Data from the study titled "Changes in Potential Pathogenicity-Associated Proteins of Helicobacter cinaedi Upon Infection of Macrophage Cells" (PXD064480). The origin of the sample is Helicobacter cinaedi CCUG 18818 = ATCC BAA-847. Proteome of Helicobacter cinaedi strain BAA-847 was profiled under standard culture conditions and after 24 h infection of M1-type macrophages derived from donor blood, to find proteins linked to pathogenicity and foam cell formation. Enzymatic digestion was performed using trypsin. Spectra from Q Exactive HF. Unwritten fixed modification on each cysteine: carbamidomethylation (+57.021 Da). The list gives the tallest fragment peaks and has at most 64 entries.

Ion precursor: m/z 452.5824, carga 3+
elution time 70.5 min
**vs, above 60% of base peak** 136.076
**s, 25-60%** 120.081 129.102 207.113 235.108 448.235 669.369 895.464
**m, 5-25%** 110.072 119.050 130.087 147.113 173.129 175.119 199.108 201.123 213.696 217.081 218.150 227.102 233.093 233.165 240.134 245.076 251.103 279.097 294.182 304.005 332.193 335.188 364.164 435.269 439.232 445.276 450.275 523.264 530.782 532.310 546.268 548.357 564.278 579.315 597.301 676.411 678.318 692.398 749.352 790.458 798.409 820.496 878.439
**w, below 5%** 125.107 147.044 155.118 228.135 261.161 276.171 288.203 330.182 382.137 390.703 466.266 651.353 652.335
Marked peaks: 147.11 y1 | 218.15 y2 | 332.19 y3 | 445.28 y4 | 532.31 y5 | 669.37 y6 | 335.19 y6²⁺ | 798.41 y7 | 895.46 y8 | 448.24 y8²⁺ | 201.12 b2 | 129.10 y1-H2O | 130.09 y1-NH3 | 651.35 y6-H2O | 652.34 y6-NH3 | 390.70 y7-H2O²⁺ | 878.44 y8-NH3 | 439.23 y8-H2O²⁺ | 330.18 b3-H2O | 173.13 a2 | 364.16 internal-PEH | 564.28 internal-PEHSL | 678.32 internal-PEHSLN | 110.07 imm H | 120.08 imm F
Best match: LSFIPEHSLNAK [0.99]
Modified residues: none | Calculated monoisotopic mass: 1354.7245 Da | Backbone bonds with an ion: 9 of 11 | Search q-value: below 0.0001 | Precursor neutral mass: 1354.725 Da
Likely interfering peptide: YDEEKLEGVFK/3 at m/z 452.90, with 279.10 b2 | 294.18 y2 | 450.28 y4 | 579.32 y5 | 692.40 y6 | 820.50 y7